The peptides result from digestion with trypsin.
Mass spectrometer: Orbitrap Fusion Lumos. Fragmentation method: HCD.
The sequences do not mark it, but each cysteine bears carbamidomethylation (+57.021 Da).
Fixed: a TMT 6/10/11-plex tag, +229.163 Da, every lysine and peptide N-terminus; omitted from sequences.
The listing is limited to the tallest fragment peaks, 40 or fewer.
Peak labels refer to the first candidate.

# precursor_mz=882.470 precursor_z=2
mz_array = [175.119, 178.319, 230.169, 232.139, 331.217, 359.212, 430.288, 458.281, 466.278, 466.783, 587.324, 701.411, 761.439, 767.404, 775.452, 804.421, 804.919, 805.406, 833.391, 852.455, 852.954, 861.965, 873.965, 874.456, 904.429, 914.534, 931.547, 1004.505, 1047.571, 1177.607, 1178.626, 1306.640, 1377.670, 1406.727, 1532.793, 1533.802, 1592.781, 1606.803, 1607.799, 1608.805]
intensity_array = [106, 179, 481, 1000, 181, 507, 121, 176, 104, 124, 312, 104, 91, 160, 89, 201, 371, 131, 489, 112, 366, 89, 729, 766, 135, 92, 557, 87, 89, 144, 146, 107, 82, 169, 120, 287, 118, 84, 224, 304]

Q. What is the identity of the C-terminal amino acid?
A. Residue: arginine (R).

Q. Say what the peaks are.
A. 175.119 (y1+) | 232.139 (y2+) | 761.439 (y5+) | 931.547 (y7+) | 466.278 (y7++) | 1177.607 (y9+) | 1306.640 (y10+) | 359.212 (b1+) | 458.281 (b2+) | 587.324 (b3+) | 833.391 (b5+) | 904.429 (b6+) | 1532.793 (b10+) | 914.534 (y7-NH3+) | 331.217 (a1+) | 430.288 (a2+) | 873.965 (p-NH3++) | 230.169 (tag ion) | 466.783 (y7++ isotope)

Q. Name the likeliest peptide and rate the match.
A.
  EVEMDAVGKDGR: confident

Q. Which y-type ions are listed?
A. y1, y2, y5, y7, y9 and y10.

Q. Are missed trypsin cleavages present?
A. 1, namely after K9.

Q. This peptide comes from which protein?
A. Carbamoyl-phosphate synthase [ammonia], mitochondrial (CPS1, P31327), residues 1175 to 1186.